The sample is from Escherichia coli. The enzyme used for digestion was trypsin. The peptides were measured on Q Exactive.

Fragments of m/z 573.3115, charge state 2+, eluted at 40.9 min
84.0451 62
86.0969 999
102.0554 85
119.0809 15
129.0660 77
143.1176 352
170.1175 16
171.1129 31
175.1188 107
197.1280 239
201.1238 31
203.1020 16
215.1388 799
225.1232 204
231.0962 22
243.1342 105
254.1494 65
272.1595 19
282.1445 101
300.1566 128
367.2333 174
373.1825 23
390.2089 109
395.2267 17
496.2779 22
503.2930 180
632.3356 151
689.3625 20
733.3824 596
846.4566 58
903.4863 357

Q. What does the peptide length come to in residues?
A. 10 residues in total.

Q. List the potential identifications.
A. EIGITELSQR - high, 99%

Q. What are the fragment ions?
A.
* 84.0451 = imm. E-H2O
* 86.0969 = imm. L/I
* 102.0554 = a1
* 143.1176 = internal IG-CO
* 171.1129 = internal IG
* 175.1188 = y1
* 201.1238 = internal LS
* 203.1020 = internal TE-CO
* 215.1388 = a2
* 225.1232 = b2-H2O
* 231.0962 = internal TE
* 243.1342 = b2
* 272.1595 = a3
* 282.1445 = b3-H2O
* 300.1566 = b3
* 373.1825 = y3-NH3
* 390.2089 = y3
* 395.2267 = b4-H2O
* 496.2779 = b5-H2O
* 503.2930 = y4
* 632.3356 = y5
* 733.3824 = y6
* 903.4863 = y8

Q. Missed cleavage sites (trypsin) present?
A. Missed cleavages: none.

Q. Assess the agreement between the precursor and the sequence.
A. The error is -0.3 ppm, given a calculated m/z of 573.3117.

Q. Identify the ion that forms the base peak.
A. m/z 86.0969 is labelled imm. L/I, which refers to the immonium ion of leucine or isoleucine.

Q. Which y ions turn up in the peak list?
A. y1, y3, y4, y5, y6 and y8.